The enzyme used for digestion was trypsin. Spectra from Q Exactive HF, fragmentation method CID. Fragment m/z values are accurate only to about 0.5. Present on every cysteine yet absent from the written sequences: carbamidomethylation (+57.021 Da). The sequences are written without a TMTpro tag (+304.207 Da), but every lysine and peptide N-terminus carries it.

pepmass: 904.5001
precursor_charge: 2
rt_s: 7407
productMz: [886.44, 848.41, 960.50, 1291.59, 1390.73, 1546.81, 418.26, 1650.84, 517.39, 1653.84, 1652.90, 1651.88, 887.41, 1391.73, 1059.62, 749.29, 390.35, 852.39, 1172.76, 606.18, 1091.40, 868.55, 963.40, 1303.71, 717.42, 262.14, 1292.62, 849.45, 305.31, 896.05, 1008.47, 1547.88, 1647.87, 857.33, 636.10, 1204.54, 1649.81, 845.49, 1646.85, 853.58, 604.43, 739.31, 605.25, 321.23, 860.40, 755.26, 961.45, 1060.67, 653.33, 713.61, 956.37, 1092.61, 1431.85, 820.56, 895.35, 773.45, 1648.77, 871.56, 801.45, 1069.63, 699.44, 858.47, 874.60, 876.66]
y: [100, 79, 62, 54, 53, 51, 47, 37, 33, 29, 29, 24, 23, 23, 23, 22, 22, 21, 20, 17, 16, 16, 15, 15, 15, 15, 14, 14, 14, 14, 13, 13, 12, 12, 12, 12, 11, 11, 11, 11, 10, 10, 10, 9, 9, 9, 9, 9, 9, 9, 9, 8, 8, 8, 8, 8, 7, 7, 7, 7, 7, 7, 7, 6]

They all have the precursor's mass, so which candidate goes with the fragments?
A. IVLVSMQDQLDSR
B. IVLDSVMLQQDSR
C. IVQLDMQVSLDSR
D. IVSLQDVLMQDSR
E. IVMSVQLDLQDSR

D

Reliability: 0.99
Assigned peaks: 262.14 = y2+ | 636.10 = y5+ | 749.29 = y6+ | 848.41 = y7+ | 963.40 = y8+ | 1091.40 = y9+ | 1204.54 = y10+ | 1291.59 = y11+ | 1390.73 = y12+ | 418.26 = b1+ | 517.39 = b2+ | 604.43 = b3+ | 717.42 = b4+ | 845.49 = b5+ | 960.50 = b6+ | 1059.62 = b7+ | 1172.76 = b8+ | 1303.71 = b9+ | 1431.85 = b10+ | 1546.81 = b11+ | 699.44 = b4-H2O+ | 390.35 = a1+ | 895.35 = parent-H2O++ | 849.45 = y7+ iso1 | 961.45 = b6+ iso1 | 1060.67 = b7+ iso1 | 1292.62 = y11+ iso1 | 1391.73 = y12+ iso1 | 1547.88 = b11+ iso1